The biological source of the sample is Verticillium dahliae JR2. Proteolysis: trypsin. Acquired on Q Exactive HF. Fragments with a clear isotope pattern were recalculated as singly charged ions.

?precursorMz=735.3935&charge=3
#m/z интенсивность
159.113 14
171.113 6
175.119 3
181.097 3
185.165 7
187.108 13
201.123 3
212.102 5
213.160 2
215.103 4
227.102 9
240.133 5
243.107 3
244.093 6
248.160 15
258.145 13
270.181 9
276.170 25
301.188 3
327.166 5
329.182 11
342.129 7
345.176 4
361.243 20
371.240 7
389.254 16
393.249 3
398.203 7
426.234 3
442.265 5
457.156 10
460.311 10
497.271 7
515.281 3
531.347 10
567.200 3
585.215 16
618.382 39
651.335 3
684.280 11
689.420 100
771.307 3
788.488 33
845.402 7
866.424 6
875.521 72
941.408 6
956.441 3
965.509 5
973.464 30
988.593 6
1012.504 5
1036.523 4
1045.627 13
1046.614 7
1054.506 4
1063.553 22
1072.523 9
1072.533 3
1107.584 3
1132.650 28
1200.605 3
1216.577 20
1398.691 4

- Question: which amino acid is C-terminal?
  Lysine (K)

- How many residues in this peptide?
  A total of 21 residues.

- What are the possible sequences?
  FKLPEDDQVSGLSVASAVLTK [90%]

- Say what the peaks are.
  159.113 (int. VS-CO); 171.113 (int. GL); 185.165 (int. VL-CO); 187.108 (int. VS); 201.123 (int. LS); 213.160 (int. VL); 227.102 (int. PE); 240.133 (int. SGL-H2O); 244.093 (int. DQ); 248.160 (y2); 258.145 (int. SGL); 276.170 (b2); 329.182 (int. VASA); 342.129 (int. PED); 345.176 (int. SGLS); 361.243 (y3); 371.240 (b3-H2O); 389.254 (b3); 457.156 (int. PEDD); 460.311 (y4); 531.347 (y5); 585.215 (int. PEDDQ); 618.382 (y6); 684.280 (int. PEDDQV); 689.420 (y7); 788.488 (y8); 845.402 (b7); 875.521 (y9); 956.441 (b8-NH3); 973.464 (b8); 988.593 (y10); 1045.627 (y11); 1054.506 (b9-H2O); 1072.533 (b9); 1132.650 (y12); 1216.577 (b11); 1398.691 (b13-H2O)

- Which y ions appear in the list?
  y2, y3, y4, y5, y6, y7, y8, y9, y10, y11 and y12.

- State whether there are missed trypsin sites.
  missed=1; after K2.

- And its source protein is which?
  NADH-cytochrome b5 reductase (BJF96_g4356, A0A2J8C656), residues 105 to 125.

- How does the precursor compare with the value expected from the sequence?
  The error is -6.8 ppm relative to the theoretical m/z of 735.3985.